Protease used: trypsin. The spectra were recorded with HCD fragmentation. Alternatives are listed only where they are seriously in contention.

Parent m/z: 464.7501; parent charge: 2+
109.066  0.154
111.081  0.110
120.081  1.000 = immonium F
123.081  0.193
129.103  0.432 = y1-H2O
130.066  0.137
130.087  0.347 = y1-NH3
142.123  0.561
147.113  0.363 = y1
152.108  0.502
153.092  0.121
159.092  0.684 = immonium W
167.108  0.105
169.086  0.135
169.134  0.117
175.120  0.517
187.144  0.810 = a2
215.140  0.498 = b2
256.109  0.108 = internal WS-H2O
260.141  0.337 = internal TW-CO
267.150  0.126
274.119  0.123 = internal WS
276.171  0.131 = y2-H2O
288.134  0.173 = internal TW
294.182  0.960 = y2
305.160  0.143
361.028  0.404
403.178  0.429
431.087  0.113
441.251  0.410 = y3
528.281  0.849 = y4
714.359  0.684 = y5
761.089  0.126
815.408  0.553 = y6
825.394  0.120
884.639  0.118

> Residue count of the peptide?
7 residues long.

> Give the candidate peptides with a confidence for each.
LTWSFFK (prob. 0.99)

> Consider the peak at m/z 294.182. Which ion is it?
The peak at m/z 294.182 comes from y2, that is, the last 2 residues (FK), charge 1+.

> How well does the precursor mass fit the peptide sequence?
The error is +0.2 ppm, given a calculated m/z of 464.7500.